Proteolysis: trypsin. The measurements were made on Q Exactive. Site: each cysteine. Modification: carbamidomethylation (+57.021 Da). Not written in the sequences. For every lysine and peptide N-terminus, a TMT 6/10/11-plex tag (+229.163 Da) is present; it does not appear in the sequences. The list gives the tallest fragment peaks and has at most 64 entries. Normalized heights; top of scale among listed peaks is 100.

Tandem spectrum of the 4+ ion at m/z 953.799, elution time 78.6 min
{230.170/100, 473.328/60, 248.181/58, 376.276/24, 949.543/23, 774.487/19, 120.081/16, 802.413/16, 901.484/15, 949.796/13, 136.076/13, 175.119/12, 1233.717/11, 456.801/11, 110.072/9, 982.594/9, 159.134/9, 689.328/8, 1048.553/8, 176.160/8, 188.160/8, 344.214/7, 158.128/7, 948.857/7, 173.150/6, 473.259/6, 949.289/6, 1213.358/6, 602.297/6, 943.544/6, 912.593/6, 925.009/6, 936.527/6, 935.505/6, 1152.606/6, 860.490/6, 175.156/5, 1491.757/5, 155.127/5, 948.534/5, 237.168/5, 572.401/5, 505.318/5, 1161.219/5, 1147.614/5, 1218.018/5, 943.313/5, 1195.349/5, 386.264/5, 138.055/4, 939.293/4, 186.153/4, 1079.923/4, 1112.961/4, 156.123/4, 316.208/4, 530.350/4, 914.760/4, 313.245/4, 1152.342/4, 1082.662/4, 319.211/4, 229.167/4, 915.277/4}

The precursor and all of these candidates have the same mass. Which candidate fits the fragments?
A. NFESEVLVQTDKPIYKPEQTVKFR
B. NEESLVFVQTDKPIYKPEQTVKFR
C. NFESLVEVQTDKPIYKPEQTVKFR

B; NEESLVFVQTDKPIYKPEQTVKFR.

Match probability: 0.99
Peak assignments: 230.170 = whole tag; 949.543 = precursor-NH3++++; 774.487 = y13+++; 120.081 = Imm-F; 802.413 = b5+; 901.484 = b6+; 949.796 = precursor-NH3++++ iso1; 136.076 = Imm-Y; 175.119 = y1+; 1233.717 = y8+; 982.594 = y12++; 689.328 = b4+; 1048.553 = b7+; 344.214 = b1+; 473.259 = b2+; 949.289 = precursor-H2O++++; 1213.358 = b23+++; 602.297 = b3+; 925.009 = b12++; 860.490 = b16+++; 1491.757 = b11+; 1161.219 = y13++; 1147.614 = b8+